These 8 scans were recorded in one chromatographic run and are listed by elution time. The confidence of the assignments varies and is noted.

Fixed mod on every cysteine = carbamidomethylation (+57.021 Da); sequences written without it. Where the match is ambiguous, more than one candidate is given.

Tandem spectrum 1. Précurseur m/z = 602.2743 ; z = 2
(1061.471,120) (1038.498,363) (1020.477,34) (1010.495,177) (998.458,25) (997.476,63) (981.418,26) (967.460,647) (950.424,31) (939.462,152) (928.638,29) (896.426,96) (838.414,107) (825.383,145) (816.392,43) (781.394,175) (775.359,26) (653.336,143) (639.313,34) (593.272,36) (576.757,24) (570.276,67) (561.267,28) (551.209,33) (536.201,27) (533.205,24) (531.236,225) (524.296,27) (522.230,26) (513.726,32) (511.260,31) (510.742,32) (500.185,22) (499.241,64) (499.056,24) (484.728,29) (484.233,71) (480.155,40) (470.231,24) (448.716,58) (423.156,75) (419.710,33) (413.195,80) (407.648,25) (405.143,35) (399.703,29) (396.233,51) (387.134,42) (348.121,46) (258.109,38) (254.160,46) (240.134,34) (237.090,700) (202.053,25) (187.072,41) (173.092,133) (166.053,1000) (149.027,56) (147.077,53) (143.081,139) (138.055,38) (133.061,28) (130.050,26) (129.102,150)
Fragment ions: y1+ +M(+15.99) = 166.053, y2+ +A = 237.090, y4+ +GE = 423.156, y5+ +Q = 551.209, y10+ = 1061.471, y10++ = 531.236, b2+ +AA = 143.081, b3+ +P = 240.134, b4+ +R = 396.233, b6+ +AG = 524.296, b7+ +E = 653.336, b8+ +Q = 781.394, b9+ +G = 838.414, b9++ = 419.710, b10+ +E = 967.460, b10++ = 484.233, b11+ +A = 1038.498, y2-CH4SO+ = 173.092, y3-H2O+ = 348.121, y4-H2O+ = 405.143, y5-H2O+ = 533.205, y10-CH4SO++ = 499.241, y10-H2O++ = 522.230, b10-NH3+ = 950.424, b11-H2O+ = 1020.477, b11-H2O++ = 510.742, a10+ = 939.462, a11+ = 1010.495, prec-CH4SO++ = 570.276, prec-H2O++ = 593.272, internal GE = 187.072, internal PR = 254.160, internal EQ = 258.109, internal PRAGE = 511.260
First choice: AAPRAGEQGEAM(+15.99) [0.99]
Calculated mass: 1202.5350 Da
Precursor mass error: -0.8 ppm
Taxon: Homo sapiens
Residues the ladder does not order: A5-G6

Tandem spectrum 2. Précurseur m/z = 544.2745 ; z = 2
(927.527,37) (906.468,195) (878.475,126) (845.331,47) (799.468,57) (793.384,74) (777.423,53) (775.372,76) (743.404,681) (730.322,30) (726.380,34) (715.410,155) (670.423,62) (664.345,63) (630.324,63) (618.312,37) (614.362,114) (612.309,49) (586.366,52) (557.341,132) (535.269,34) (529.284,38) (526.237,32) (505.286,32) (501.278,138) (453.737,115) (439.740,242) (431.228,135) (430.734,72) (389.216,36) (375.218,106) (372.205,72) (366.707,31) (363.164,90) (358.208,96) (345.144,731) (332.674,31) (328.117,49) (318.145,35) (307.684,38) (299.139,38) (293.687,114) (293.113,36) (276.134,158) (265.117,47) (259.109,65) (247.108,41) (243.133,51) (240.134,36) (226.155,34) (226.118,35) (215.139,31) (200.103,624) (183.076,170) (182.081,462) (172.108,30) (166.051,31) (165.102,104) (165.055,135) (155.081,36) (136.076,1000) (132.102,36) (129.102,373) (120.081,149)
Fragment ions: y1+ +Y = 182.081, y2+ +Y = 345.144, b4+ = 501.278, b5+ +I = 614.362, b5++ = 307.684, b6+ +E = 743.404, b6++ = 372.205, b7+ +Y = 906.468, b7++ = 453.737, b6-NH3+ = 726.380, a5+ = 586.366, a6+ = 715.410, a7+ = 878.475, prec-H2O++ = 535.269, internal EI-CO = 215.139, internal EI = 243.133, internal EY-CO = 265.117, internal EY = 293.113, Imm-Y = 136.076
First choice: RKSEIEYY [0.95]
Calculated mass: 1086.5346 Da
Precursor mass error: -0.1 ppm
Taxon: Homo sapiens
Residues the ladder does not order: R1-E4

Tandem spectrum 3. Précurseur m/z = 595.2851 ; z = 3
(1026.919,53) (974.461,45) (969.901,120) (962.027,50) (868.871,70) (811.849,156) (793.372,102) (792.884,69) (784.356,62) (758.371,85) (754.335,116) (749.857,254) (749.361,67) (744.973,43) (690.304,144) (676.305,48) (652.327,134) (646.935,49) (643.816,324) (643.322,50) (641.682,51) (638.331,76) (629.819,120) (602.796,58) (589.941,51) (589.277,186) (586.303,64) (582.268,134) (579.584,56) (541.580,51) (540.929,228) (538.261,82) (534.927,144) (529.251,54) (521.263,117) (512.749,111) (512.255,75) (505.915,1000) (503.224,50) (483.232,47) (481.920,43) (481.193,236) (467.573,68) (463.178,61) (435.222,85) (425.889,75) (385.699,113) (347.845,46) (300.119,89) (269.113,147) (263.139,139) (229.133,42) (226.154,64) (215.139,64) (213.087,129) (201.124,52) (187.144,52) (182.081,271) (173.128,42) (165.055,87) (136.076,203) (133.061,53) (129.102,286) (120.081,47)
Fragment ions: y1+ +Y = 182.081, y2+ +S = 269.113, y4+ +PD = 481.193, b4++ = 229.133, b7++ +PTD = 385.699, b9++ +RD = 521.263, b10++ +Y = 602.796, b11++ +V = 652.327, b13++ +PD = 758.371, y4-H2O+ = 463.178, b6-NH3+ = 638.331, b9-H2O++ = 512.255, b9-NH3++ = 512.749, b11-H2O++ = 643.322, b11-NH3++ = 643.816, b13-H2O++ = 749.361, b13-NH3++ = 749.857, b14-H2O++ = 792.884, b14-NH3++ = 793.372, prec-H2O+++ = 589.277, internal PDS = 300.119, Imm-Y = 136.076
First choice: GSRRPTDRDYVPDSY [0.99]
Calculated mass: 1782.8285 Da
Precursor mass error: +2.8 ppm
Taxon: Homo sapiens
Residues the ladder does not order: G1-R4, P5-D7, R8-D9, P12-D13

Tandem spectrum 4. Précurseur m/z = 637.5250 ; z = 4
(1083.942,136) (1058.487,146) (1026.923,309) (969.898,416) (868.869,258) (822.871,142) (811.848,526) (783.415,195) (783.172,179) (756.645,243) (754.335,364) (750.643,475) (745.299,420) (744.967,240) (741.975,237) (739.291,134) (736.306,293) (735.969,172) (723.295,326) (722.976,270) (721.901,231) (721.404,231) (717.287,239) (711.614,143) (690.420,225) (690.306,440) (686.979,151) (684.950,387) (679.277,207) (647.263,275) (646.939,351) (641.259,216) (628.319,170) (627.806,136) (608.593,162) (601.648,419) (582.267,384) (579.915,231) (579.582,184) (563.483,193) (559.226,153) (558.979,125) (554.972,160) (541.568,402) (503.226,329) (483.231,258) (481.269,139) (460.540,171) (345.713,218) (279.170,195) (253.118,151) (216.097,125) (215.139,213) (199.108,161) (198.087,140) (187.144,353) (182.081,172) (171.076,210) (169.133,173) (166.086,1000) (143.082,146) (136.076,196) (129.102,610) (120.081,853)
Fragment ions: y1+ +F = 166.086, y2+ +I = 279.170, b5+ = 483.231, b11++ = 582.267, b13++ +SE = 690.306, b13+++ = 460.540, b14++ +Q = 754.335, b14+++ = 503.226, b15++ +D = 811.848, b15+++ = 541.568, b16++ +N = 868.869, b16+++ = 579.582, b17+++ +S = 608.593, b18++ +D = 969.898, b18+++ = 646.939, b19++ +N = 1026.923, b19+++ = 684.950, b20+++ +N(+0.98) = 723.295, internal TI-CO = 187.144, internal TI = 215.139, Imm-F = 120.081, b16+++ 13C = 579.915
First choice: GGPRDQGSRHDSEQDNSDNN(+0.98)TIF [0.50] / GGPRDQGSRHDSEQDNSDNNTIF with an M+1 precursor [0.30] / GGPRDQGSRHDSEQDNSDN(+0.98)NTIF [0.10]
Deamidation and a 13C precursor both add about 1 Da.
Taxon: Homo sapiens

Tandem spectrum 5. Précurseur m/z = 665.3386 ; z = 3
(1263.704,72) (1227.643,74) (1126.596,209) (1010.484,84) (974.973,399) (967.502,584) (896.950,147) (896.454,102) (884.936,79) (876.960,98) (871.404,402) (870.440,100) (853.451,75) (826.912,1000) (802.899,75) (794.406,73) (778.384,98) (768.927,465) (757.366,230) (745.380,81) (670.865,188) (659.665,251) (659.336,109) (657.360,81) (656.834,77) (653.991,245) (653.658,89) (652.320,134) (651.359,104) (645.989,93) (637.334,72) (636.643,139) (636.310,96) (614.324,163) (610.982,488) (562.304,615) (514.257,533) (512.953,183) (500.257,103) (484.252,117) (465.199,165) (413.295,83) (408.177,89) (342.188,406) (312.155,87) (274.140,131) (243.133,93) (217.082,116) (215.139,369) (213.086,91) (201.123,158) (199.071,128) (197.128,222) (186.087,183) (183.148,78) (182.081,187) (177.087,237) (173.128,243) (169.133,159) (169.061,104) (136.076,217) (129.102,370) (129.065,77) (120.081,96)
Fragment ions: y1+ +Y = 182.081, y7+ = 757.366, y8+ +I = 870.440, y9+ +P = 967.502, y9++ = 484.252, y10++ +R = 562.304, y14++ = 778.384, y15++ +P = 826.912, b2+ +GQ = 186.087, b3+ +R = 342.188, b8+ = 871.404, b9++ +R = 514.257, y16-NH3++ = 896.454, b2-NH3+ = 169.061, b9-NH3+ = 1010.484, prec-H2O+++ = 659.336, prec-NH3+++ = 659.665, Imm-Y = 136.076, y16-NH3++ 13C = 896.950
First choice: GQRPGPYDRPIGGR(+28.03)GGYY [0.35]

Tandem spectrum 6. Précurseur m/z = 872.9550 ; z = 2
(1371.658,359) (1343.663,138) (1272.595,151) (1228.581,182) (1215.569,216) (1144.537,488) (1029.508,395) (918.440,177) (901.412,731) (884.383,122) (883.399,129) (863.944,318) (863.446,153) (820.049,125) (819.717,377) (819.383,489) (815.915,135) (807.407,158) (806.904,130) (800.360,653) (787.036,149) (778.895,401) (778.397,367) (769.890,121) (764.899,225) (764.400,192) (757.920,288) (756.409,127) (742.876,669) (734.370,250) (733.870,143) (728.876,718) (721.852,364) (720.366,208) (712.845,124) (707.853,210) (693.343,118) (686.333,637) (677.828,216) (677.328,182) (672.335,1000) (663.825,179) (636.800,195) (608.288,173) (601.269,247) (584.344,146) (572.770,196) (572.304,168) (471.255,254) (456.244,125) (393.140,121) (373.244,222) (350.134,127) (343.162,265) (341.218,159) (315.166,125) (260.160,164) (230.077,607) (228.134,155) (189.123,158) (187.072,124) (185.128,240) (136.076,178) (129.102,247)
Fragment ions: y2+ +GL = 189.123, y3+ +A = 260.160, y4+ +I = 373.244, y15++ = 757.920, b2+ +ND = 230.077, b5+ +SQR = 601.269, b7+ +QA = 800.360, b8+ +T = 901.412, b9+ +K = 1029.508, b10+ +D = 1144.537, b10++ = 572.770, b11+ +A = 1215.569, b11++ = 608.288, b12+ +G = 1272.595, b12++ = 636.800, b13+ +V = 1371.658, b13++ = 686.333, b14++ +I = 742.876, b15++ +A = 778.397, b16++ +G = 806.904, b8-H2O+ = 883.399, b8-NH3+ = 884.383, b13-H2O++ = 677.328, b14-H2O++ = 733.870, a13+ = 1343.663, prec-H2O++ = 863.446, prec-NH3++ = 863.944, internal IA = 185.128, internal DA = 187.072, internal AGV = 228.134, internal KDA = 315.166, internal AGVI = 341.218, internal DAGV = 343.162, b13-H2O++ 13C = 677.828, b14-H2O++ 13C = 734.370, b15++ 13C = 778.895, b16++ 13C = 807.407
First choice: NDSQRQATKDAGVIAGL with an M+1 precursor [0.99]
Calculated mass: 1742.8911 Da
Residues the ladder does not order: N1-D2, S3-R5, Q6-A7

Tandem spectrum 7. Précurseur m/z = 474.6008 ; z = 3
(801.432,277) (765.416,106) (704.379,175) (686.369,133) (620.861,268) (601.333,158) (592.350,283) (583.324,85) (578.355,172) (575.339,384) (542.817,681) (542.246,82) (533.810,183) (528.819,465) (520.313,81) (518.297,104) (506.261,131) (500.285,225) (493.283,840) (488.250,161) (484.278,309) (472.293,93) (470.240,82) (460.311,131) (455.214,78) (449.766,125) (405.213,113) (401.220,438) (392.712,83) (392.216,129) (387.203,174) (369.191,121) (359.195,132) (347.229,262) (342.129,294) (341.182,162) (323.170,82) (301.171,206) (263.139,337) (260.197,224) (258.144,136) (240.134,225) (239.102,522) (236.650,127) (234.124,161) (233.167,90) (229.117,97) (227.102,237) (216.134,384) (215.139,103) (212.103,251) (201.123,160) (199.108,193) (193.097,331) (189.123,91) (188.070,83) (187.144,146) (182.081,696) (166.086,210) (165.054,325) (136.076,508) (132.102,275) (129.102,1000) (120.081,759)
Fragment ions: y1+ +L = 132.102, y2+ +K = 260.197, y3+ +S = 347.229, y4+ +L = 460.311, y5+ +D = 575.339, y6+ +E = 704.379, y7+ +P = 801.432, y7++ = 401.220, b2+ +EK = 258.144, b3+ +F = 405.213, b4+ +I = 518.297, y6-H2O+ = 686.369, y7-H2O++ = 392.216, y7-NH3++ = 392.712, b2-H2O+ = 240.134, b3-H2O+ = 387.203, b4-H2O+ = 500.285, b5-H2O+ = 601.333, b5-H2O++ = 301.171, internal PED = 342.129, internal PEDL = 455.214, internal PEDLS = 542.246, Imm-F = 120.081
First choice: EKFITPEDLSKL with an M+2 precursor [0.90]
Calculated mass: 1418.7657 Da
Taxon: Homo sapiens
Residues the ladder does not order: E1-K2

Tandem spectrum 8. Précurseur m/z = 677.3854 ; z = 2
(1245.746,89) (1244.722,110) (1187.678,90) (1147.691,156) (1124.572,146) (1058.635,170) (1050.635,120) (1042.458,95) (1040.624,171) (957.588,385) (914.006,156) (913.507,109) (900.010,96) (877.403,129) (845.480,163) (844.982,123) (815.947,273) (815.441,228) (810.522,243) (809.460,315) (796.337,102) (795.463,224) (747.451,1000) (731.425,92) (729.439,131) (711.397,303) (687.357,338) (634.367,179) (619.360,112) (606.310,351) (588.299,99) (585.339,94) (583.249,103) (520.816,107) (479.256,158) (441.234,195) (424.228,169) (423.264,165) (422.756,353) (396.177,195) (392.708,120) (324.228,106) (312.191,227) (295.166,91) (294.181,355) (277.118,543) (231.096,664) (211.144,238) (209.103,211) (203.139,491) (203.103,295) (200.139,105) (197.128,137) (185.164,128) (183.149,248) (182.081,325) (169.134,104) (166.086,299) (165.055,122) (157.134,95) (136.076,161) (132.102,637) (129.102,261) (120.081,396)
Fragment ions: y1+ +F = 166.086, y3+ +TE = 396.177, y5+ +PI = 606.310, b4+ = 424.228, b6+ +PI = 634.367, b7+ +L = 747.451, b8++ +P = 422.756, b9+ +I = 957.588, b10+ +T = 1058.635, b11+ +E = 1187.678, y2-H2O+ = 277.118, y5-H2O+ = 588.299, b7-H2O+ = 729.439, b10-H2O+ = 1040.624, b10-H2O++ = 520.816, b11-H2O++ = 585.339, internal PIT-H2O = 294.181, internal PIT = 312.191, internal PIL = 324.228, internal PITE = 441.234, Imm-F = 120.081
First choice: KHASPILPITEF with an M+1 precursor [0.99]
Calculated mass: 1351.7500 Da
Taxon: Homo sapiens
Residues the ladder does not order: K1-S4, P5-I6

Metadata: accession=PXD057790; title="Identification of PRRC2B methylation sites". Species: Homo sapiens. The proteins underwent chymotrypsin digestion. The spectra come from Q Exactive, and fragmentation was by HCD.